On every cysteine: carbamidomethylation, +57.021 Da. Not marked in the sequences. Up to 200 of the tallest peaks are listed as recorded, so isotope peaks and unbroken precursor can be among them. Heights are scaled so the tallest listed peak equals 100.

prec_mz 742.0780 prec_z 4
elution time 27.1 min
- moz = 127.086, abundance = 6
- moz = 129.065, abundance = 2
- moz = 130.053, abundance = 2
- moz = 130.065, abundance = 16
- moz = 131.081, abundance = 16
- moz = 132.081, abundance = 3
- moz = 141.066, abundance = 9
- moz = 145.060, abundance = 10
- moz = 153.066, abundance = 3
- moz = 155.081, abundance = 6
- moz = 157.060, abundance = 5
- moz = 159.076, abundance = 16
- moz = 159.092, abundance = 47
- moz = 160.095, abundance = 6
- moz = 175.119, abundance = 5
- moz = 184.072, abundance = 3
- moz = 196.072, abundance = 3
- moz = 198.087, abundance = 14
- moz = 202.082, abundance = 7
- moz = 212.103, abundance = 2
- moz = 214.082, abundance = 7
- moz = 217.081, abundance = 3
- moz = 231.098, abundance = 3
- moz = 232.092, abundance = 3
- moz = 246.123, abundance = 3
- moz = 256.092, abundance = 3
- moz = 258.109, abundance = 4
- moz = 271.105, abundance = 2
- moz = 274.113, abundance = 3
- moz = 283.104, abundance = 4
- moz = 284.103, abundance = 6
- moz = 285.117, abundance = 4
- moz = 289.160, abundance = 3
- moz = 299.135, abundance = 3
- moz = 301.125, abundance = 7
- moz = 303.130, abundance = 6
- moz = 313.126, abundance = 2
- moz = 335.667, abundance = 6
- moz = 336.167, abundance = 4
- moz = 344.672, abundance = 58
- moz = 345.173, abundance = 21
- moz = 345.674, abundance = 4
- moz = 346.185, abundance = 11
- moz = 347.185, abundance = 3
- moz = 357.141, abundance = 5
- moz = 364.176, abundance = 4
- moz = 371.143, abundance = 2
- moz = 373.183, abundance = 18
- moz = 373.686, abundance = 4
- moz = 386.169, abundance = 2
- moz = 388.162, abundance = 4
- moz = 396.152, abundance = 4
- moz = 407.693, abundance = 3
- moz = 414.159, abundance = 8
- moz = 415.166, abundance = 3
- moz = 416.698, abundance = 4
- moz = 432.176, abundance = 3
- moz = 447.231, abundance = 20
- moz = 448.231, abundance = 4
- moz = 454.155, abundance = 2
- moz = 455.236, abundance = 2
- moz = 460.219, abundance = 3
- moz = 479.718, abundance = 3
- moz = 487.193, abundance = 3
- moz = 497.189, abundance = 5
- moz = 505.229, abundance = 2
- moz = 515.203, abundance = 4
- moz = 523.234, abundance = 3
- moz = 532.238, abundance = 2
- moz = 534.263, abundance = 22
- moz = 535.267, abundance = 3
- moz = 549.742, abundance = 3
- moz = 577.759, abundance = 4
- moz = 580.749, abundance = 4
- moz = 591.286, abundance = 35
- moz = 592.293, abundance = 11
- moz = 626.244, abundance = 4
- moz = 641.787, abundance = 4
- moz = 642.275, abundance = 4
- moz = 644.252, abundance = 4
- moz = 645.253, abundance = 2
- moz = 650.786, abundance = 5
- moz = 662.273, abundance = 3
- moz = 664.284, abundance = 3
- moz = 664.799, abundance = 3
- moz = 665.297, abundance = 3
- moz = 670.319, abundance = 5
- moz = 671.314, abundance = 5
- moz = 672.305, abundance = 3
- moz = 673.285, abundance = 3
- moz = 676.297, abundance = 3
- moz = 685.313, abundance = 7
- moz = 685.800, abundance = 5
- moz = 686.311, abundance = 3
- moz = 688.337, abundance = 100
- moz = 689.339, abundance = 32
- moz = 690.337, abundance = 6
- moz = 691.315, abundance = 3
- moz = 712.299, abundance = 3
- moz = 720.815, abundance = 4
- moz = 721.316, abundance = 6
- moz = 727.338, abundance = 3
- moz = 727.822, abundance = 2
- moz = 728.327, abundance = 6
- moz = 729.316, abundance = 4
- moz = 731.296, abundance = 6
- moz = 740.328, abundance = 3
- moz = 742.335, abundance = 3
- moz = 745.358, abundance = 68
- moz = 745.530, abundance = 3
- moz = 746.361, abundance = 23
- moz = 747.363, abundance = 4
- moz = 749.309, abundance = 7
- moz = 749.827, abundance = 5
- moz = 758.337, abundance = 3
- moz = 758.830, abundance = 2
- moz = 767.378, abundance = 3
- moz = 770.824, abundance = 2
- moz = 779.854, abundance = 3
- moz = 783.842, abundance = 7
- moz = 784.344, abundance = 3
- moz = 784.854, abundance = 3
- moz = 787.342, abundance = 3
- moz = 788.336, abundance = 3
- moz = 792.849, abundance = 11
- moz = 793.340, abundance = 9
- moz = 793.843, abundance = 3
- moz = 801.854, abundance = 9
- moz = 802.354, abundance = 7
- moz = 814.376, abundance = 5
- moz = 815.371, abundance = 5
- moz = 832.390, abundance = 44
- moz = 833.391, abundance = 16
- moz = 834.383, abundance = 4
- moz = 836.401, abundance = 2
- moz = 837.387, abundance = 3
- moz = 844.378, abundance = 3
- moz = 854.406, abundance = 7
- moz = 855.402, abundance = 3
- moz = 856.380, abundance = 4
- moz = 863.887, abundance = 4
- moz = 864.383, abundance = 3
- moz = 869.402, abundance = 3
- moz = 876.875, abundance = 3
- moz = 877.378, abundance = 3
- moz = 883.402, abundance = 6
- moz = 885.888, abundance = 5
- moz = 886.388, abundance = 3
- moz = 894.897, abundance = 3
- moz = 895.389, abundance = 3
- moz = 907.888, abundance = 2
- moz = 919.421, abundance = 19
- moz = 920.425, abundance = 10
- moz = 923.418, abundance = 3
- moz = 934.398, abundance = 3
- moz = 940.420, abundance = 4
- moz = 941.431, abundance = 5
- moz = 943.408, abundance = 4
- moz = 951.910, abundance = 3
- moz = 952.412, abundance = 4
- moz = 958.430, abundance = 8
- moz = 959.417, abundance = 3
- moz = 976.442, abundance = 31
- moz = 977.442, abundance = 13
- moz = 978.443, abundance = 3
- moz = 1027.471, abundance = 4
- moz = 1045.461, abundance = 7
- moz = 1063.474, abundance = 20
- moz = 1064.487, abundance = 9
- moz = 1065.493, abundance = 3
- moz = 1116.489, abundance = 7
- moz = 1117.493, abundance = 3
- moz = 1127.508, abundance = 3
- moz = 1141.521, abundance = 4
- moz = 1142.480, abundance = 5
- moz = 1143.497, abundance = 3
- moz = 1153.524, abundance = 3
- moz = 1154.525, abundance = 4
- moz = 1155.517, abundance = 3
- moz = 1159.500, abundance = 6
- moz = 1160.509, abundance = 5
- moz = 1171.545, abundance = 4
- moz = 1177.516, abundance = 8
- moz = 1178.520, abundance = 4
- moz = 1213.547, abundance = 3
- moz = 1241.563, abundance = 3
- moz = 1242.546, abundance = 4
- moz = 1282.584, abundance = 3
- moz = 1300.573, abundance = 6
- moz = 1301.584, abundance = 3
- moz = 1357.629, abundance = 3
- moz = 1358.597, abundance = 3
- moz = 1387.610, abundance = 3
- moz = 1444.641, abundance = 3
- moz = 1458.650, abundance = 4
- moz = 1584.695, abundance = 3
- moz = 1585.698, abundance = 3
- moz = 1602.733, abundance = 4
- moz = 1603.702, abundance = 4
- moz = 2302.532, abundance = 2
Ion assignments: 175.12 -> y1 +R, 289.16 -> y2 +N, 346.19 -> y3 +G, 447.23 -> y4 +T, 534.26 -> y5 +S, 591.29 -> y6 +G, 688.34 -> y7 +P, 344.67 -> y7(2+), 745.36 -> y8 +G, 373.18 -> y8(2+), 832.39 -> y9 +S, 416.70 -> y9(2+), 919.42 -> y10 +S, 460.22 -> y10(2+), 976.44 -> y11 +G, 1063.47 -> y12 +S, 532.24 -> y12(2+), 1177.52 -> y13 +N, 876.88 -> y19(2+), 727.82 -> y30(4+), 159.08 -> b2 +GT, 303.13 -> b4 +GS, 432.18 -> b5 +E, 1116.49 -> b11, 1213.55 -> b12 +P, 1300.57 -> b13 +S, 650.79 -> b13(2+), 1387.61 -> b14 +S, 1458.65 -> b15 +A, 758.34 -> b16(2+) +G, 801.85 -> b17(2+) +S, 894.90 -> b18(2+) +W, 951.91 -> b19(2+) +N, 670.32 -> y7-H2O, 671.31 -> y7-NH3, 335.67 -> y7-H2O(2+), 728.33 -> y8-NH3, 364.18 -> y8-H2O(2+), 814.38 -> y9-H2O, 407.69 -> y9-H2O(2+), 958.43 -> y11-H2O, 959.42 -> y11-NH3, 479.72 -> y11-H2O(2+), 1045.46 -> y12-H2O, 523.23 -> y12-H2O(2+), 1159.50 -> y13-H2O, 580.75 -> y13-NH3(2+), 141.07 -> b2-H2O, 198.09 -> b3-H2O, 285.12 -> b4-H2O, 414.16 -> b5-H2O, 644.25 -> b7-H2O, 549.74 -> b11-H2O(2+), 641.79 -> b13-H2O(2+), 642.28 -> b13-NH3(2+), 685.80 -> b14-NH3(2+), 720.82 -> b15-H2O(2+), 721.32 -> b15-NH3(2+), 749.83 -> b16-NH3(2+), 1584.70 -> b17-H2O, 792.85 -> b17-H2O(2+), 793.34 -> b17-NH3(2+), 885.89 -> b18-H2O(2+), 943.41 -> b19-NH3(2+), 131.08 -> a2, 127.09 -> internal-GP-CO, 129.07 -> internal-AG, 145.06 -> internal-GS, 155.08 -> internal-GP, 184.07 -> internal-NS-H2O, 202.08 -> internal-NS, 212.10 -> internal-NP, 214.08 -> internal-SGS-H2O, 217.08 -> internal-SE, 231.10 -> internal-ET, 232.09 -> internal-SGS, 299.14 -> internal-NPS, 386.17 -> internal-NPSS, 388.16 -> internal-SWN, 455.24 -> internal-SPRN, 159.09 -> immonium W, 160.10 -> immonium W isotope, 336.17 -> y7-H2O(2+) isotope, 345.17 -> y7(2+) isotope, 345.67 -> y7(2+) 2nd isotope, 347.19 -> y3 isotope, 373.69 -> y8(2+) isotope, 415.17 -> b5-H2O isotope, 448.23 -> y4 isotope, 535.27 -> y5 isotope, 592.29 -> y6 isotope, 645.25 -> b7-H2O isotope, 689.34 -> y7 isotope, 690.34 -> y7 2nd isotope, 746.36 -> y8 isotope, 747.36 -> y8 2nd isotope, 793.84 -> b17-NH3(2+) isotope, 802.35 -> b17(2+) isotope, 833.39 -> y9 isotope, 877.38 -> y19(2+) isotope, 886.39 -> b18-H2O(2+) isotope, 920.43 -> y10 isotope, 952.41 -> b19(2+) isotope, 977.44 -> y11 isotope, 978.44 -> y11 2nd isotope, 1117.49 -> b11 isotope, 1160.51 -> y13-H2O isotope, 1178.52 -> y13 isotope, 1301.58 -> b13 isotope, 1585.70 -> b17-H2O isotope
Top hit: GTGSETESPRNPSSAGSWNSGSSGPGSTGNR (confident, 99%)
PTMs: none | Theoretical neutral mass: 2964.2830 Da | Explained intensity: 76% | Bond coverage: 24 of 30 | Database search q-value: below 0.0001 | Species: Homo sapiens | Observed mass: 2964.283 Da | Stretches of unproven order: G3-S4, T6-N11

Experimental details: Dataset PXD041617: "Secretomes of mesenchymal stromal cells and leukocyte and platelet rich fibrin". Sampled organism(s): Homo sapiens. The sample: material: L-PRF conditioned medium; extract: conditioned medium, 3 kDa ultrafiltration. The protein sample was treated with trypsin for digestion. MS2 spectra: HCD, acquired on LTQ Orbitrap Elite.